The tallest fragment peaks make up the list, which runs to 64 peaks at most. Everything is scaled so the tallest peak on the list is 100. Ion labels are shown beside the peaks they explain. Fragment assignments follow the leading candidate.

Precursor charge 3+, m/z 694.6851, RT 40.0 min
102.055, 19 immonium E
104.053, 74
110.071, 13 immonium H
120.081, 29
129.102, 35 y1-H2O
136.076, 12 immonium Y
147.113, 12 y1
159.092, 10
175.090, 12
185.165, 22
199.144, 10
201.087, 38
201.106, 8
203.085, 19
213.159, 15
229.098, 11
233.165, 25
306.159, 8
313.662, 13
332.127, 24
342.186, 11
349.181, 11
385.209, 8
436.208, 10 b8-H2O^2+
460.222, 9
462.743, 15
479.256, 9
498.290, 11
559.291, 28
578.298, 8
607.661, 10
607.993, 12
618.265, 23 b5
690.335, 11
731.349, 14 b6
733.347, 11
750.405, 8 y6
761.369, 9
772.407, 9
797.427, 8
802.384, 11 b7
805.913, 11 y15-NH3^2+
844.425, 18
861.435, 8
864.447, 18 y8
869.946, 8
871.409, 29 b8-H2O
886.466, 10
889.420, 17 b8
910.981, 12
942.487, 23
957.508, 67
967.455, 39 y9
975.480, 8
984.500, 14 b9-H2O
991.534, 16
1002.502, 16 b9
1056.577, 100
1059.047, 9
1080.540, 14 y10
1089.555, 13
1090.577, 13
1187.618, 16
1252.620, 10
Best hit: HGPYYIASLICGGPELYTK
Confidence: almost certain, 99%
Modified residues: none
Error: +2.0 ppm
Share of listed intensity explained: 28%
Protein match: PDZ domain-containing protein (Amuc_2107, B2UPN8)
Organism: Akkermansia muciniphila
Order not fixed by the main ion series: H1-Y5, P14-T18

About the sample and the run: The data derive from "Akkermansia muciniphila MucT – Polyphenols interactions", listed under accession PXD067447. This one is from Akkermansia muciniphila ATCC BAA-835. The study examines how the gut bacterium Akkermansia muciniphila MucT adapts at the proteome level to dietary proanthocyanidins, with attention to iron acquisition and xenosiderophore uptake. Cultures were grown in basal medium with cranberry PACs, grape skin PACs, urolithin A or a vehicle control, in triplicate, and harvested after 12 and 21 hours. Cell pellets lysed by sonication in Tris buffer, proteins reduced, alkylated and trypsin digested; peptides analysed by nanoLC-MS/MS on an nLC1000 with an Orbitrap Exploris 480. Sample conditions: strain: MucT (ATCC BAA-835); material: cells; medium: basal medium; treatment: vehicle control; time: 21 h. Proteins were cut into peptides with trypsin. Fragmentation: HCD; instrument: Orbitrap Exploris 480.